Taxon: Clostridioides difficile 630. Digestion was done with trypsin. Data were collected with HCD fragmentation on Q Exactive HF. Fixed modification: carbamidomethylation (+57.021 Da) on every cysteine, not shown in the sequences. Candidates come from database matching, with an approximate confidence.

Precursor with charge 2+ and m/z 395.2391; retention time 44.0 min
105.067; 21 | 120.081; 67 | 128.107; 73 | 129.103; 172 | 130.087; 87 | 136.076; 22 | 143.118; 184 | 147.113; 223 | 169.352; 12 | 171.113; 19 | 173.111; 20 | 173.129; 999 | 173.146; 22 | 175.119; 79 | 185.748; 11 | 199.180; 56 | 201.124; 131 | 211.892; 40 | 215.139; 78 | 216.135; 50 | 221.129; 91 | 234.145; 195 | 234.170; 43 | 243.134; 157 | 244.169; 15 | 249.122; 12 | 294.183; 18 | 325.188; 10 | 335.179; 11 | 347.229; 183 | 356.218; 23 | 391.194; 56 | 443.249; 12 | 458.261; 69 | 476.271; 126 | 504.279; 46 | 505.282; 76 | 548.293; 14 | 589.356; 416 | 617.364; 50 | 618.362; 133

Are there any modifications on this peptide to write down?
The answer is no.

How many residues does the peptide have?
7 residues.

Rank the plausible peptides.
SIIELSK (98%)

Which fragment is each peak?
173.129  a2+
589.356  y5+
147.113  y1+
234.145  y2+
347.229  y3+
129.103  y1-H2O+
243.134  int(IE)
201.124  b2+
476.271  y4+
130.087  y1-NH3+
215.139  int(IE-CO)
458.261  y4-H2O+
216.135  y2-H2O+
356.218  int(IIE)
443.249  b4+

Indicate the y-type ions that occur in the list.
y1, y2, y3, y4 and y5.